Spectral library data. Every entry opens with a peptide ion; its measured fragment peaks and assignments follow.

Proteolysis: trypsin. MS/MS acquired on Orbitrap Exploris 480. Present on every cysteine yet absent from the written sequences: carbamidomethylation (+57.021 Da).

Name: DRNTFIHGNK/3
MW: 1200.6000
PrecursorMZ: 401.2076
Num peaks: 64
102.001 7
102.055 11
110.071 100 immonium H
116.071 55
120.081 66 immonium F
129.102 87 y1-H2O
130.086 36 y1-NH3
133.043 28
147.113 59 y1
175.119 38
195.088 13
197.130 8
199.054 26
200.140 10
215.140 14
216.080 49
226.254 8
228.124 13 y4 2+
230.120 7
235.119 9
247.057 10
253.130 13
260.197 45
261.156 7 y2
264.083 14
267.110 13
292.080 8
303.653 8
318.177 17 y3
327.143 9
367.208 7
370.222 15
375.224 9
378.139 18
383.674 11
384.169 9
385.220 21
392.183 7
396.153 29
409.138 8
418.996 8
421.120 7
427.145 16
437.227 9 y4-H2O
455.236 27 y4
459.232 8 a4
469.223 7
471.233 7 b8 2+
480.243 8
486.267 14
487.224 28 b4
488.236 9
493.205 12
511.212 20
525.267 18
527.192 8
542.170 14
543.182 7
543.279 7
606.299 13 a5
634.293 33 b5
642.257 15
719.388 16 a6
747.378 20 b6
Match probability: 99%

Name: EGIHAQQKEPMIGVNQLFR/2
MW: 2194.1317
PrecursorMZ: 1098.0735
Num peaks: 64
110.071 23 immonium H
129.102 4
175.119 10 y1
204.087 3
209.103 5 internal HA
226.262 4
322.187 4 y2
337.163 3 internal HAQ
391.209 5
409.220 8 a4
419.203 11 b4-H2O
437.214 23 b4
465.220 4 internal HAQQ
480.256 11 a5
490.241 9 b5-H2O
507.267 4
508.251 27 b5
525.274 5
618.299 11 b6-H2O
635.329 4
636.310 20 b6
653.343 4
677.373 7 y5
704.351 4
746.359 9 b7-H2O
747.346 4 b7-NH3
764.368 18 b7
833.462 23 y7
835.454 3
874.451 8 b8-H2O
879.966 7 y15 2+
892.465 12 b8
939.983 5 y16-NH3 2+
946.548 7 y8
948.498 31 y16 2+
985.486 9
993.516 3 a9
1003.494 27 b9-H2O
1005.040 5 y17 2+
1005.513 4
1021.506 15 b9
1033.544 8 y18 2+
1077.584 3 y9
1080.070 4
1080.562 13
1081.041 11
1081.521 4
1089.075 68 prec-H2O 2+
1089.562 87 prec-NH3 2+
1090.046 30
1157.612 3 y10-NH3
1174.640 100 y10
1285.653 4
1303.682 41 y11
1362.676 5 b12
1431.781 32 y12
1541.824 3 y13-H2O
1542.824 6
1559.836 26 y13
1670.864 6 y14-NH3
1687.899 23 y14
1688.876 14
1758.943 19 y15
1759.911 13
Match probability: 99%

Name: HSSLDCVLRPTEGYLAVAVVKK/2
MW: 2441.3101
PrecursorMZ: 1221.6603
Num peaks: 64
110.071 14 immonium H
120.081 4
126.055 5
129.102 43 y1-H2O
138.055 15
147.113 10 y1
168.066 6
186.075 4
204.086 12
225.098 12 b2
226.245 4
228.170 14 internal VK
257.197 6 y2-H2O
275.207 25 y2
374.276 21 y3
473.345 11 y4
488.244 6
540.236 14 b5
541.251 5
544.383 18 y5
799.365 4 b14-H2O 2+
808.381 10 b14 2+
850.934 6
864.922 20 b15 2+
886.950 4
891.433 7 b16-H2O 2+
900.441 67 b16 2+
912.426 6 b8
935.970 6
940.976 4 b17-H2O 2+
949.975 55 b17 2+
952.044 8 y17 2+
971.494 8
976.486 6 b18-H2O 2+
977.507 5
985.492 100 b18 2+
1021.031 6
1021.531 10
1026.023 4 b19-H2O 2+
1026.515 8 b19-NH3 2+
1035.028 42 b19 2+
1047.665 4 y10
1068.510 11
1084.569 28 b20 2+
1085.549 13
1110.116 4
1148.610 10 b21 2+
1149.108 17 b21 2+ 13C
1153.123 6 y21 2+
1153.609 4
1157.624 12
1200.628 5
1204.629 7
1212.655 16 prec-H2O 2+
1213.155 29 prec-NH3 2+
1374.811 6 y13
1395.706 4
1799.866 4 b16
1898.936 6 b17
1904.089 4
1969.968 5 b18
2069.042 7 b19
2141.158 4
2168.135 5 b20
Match probability: 99%

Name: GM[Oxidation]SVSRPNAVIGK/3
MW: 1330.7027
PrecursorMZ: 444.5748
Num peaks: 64
102.055 6
113.071 13
124.039 67
127.087 3
129.102 36 y1-H2O
130.086 14 y1-NH3
141.066 14 b2-CH4SO
141.102 3
143.118 3
147.113 19 y1
149.045 21
157.097 3
159.076 5
159.112 6 y3 2+
167.055 13
175.119 4
186.124 9 y2-H2O
187.108 6 y2-NH3
188.037 19
204.134 35 y2
205.064 12 b2
223.064 5
225.043 6
226.261 4
228.098 4 b3-CH4SO
264.135 3
274.087 3 b3-H2O
317.218 15 y3
324.987 3
341.018 44
356.691 4
359.028 100
370.553 4
408.212 3
417.238 6
423.243 11 prec-CH4SO 3+
426.716 3
427.218 3
429.088 8
462.762 3 y9-NH3 2+
471.281 17 y9 2+
476.256 7
493.262 3
493.764 8
520.815 7 y10 2+
525.806 3
526.285 3
543.298 12
555.323 7 y11-H2O 2+
564.330 24 y11 2+
569.323 3
570.317 3
625.337 6
698.422 3 y7
712.371 11
724.418 3
783.442 10
793.434 3
795.445 3
811.443 20
896.526 10
924.529 11 y9-NH3
951.509 3
981.540 4
Match probability: 99%